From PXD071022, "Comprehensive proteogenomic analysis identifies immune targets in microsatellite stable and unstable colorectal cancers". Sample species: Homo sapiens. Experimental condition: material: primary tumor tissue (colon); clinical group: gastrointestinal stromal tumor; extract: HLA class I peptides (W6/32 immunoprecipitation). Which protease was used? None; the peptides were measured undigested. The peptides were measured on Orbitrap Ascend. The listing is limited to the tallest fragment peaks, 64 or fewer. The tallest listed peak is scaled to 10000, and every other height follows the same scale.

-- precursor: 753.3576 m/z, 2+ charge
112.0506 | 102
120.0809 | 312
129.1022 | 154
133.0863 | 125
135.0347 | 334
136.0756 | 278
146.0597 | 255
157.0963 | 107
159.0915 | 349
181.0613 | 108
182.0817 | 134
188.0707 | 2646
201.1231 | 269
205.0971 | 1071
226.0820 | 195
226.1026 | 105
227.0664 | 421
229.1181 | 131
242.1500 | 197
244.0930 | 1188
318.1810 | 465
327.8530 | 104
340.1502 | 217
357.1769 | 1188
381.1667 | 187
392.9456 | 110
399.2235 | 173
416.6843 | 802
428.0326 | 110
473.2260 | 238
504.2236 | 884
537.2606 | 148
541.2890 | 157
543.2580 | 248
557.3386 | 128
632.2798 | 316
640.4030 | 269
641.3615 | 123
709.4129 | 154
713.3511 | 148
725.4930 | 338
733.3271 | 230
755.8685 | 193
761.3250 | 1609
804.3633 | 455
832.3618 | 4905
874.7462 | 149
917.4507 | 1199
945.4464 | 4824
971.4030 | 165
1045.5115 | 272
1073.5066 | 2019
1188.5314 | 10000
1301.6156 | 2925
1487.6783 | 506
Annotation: imm W at 159.0915, int DL-CO at 201.1231, y1 at 205.0971, int DL at 229.1181, int IQ at 242.1500, int DQ at 244.0930, y2 at 318.1810, int IQD at 357.1769, b6 2+ at 381.1667, b7 2+ at 416.6843, b8 2+ at 473.2260, b4 at 504.2236, b9 2+ at 537.2606, y4-H2O at 543.2580, b5 at 632.2798, a6 at 733.3271, b6 at 761.3250, a7 at 804.3633, b7 at 832.3618, a8 at 917.4507, b8 at 945.4464, a9 at 1045.5115, b9 at 1073.5066, b10 at 1188.5314, b11 at 1301.6156
Putative peptide: RMTDQEAIQDLW
Est. probability: 0.99
Molecular formula: C64H100N18O22S
Calculated monoisotopic mass: 1504.6980 Da
Mass error: +1.7 ppm
Matched intensity: 81%
Cleavages seen: 8 of 11
Source protein: Nucleophosmin (NPM1, P06748)
Protein positions: 277-288
Taxon: Homo sapiens
Measured neutral mass: 1504.701 Da